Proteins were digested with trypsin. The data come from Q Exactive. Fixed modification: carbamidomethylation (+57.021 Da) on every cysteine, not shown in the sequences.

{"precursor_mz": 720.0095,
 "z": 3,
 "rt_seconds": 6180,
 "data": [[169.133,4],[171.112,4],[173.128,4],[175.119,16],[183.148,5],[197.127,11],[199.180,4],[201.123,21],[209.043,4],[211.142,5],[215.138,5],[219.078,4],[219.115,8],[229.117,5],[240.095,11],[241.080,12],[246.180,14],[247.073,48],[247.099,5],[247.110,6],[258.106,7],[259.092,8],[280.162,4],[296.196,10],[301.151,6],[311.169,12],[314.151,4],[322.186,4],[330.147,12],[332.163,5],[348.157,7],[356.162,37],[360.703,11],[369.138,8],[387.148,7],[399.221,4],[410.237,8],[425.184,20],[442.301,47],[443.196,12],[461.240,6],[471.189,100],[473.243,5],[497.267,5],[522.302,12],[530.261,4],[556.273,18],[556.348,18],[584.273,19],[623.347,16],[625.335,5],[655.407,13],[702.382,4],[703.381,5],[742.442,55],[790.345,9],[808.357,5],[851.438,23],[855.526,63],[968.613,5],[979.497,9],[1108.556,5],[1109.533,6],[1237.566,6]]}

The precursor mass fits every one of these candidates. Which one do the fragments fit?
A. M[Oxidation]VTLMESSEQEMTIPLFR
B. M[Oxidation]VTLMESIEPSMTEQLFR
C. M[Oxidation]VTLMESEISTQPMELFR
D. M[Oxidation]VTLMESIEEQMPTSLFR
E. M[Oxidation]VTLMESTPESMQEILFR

The answer is D, M[Oxidation]VTLMESIEEQMPTSLFR. A count of matched b and y ions gives 6 for A, 8 for B, 7 for C, 11 for D and 6 for E.

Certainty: 98%
Peaks accounted for:
175.119,y1
219.115,a2
247.110,b2
322.186,y2
330.147,b3-H2O
348.157,b3
360.703,y6(2+)
461.240,b4
522.302,y4
623.347,y5
702.382,y6-H2O
703.381,y6-NH3
790.345,b7-H2O
808.357,b7
851.438,y7
979.497,y8